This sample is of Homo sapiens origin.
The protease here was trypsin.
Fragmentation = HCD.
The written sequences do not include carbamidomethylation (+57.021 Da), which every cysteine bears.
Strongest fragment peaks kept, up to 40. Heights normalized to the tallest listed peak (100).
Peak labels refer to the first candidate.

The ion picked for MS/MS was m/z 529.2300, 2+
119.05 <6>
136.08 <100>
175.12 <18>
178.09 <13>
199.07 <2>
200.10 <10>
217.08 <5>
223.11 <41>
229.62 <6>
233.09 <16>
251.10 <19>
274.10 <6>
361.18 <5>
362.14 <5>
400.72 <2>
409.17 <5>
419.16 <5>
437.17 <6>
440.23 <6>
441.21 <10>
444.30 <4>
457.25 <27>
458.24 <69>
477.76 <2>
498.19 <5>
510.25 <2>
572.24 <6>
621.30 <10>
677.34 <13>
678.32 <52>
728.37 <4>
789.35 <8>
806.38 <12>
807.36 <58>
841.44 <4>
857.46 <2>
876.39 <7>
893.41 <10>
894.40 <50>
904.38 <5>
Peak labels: 136.08 (immonium Y), 458.24 (y4), 807.36 (y7), 678.32 (y6), 894.40 (y8), 223.11 (a2), 251.10 (b2), 175.12 (y1), 233.09 (b2-H2O), 621.30 (y5), 441.21 (y4-NH3), 789.35 (y7-H2O), 876.39 (y8-H2O), 229.62 (y4++), 437.17 (b4), 274.10 (int(SEG)), 440.23 (y4-H2O), 409.17 (a4), 419.16 (b4-H2O), 217.08 (int(SE)), 362.14 (b3-H2O), 361.18 (y3), 199.07 (int(SE-H2O))
Shortlist:
1. YSEGYPGQ[Deamidated]R (90%)
Theoretical neutral mass: 1056.4512 Da
Precursor error: -5.5 ppm
Bond coverage: 7 of 8
Protein's organism: Homo sapiens
Measured neutral mass: 1056.445 Da
Stretches of unproven order: G7-Q8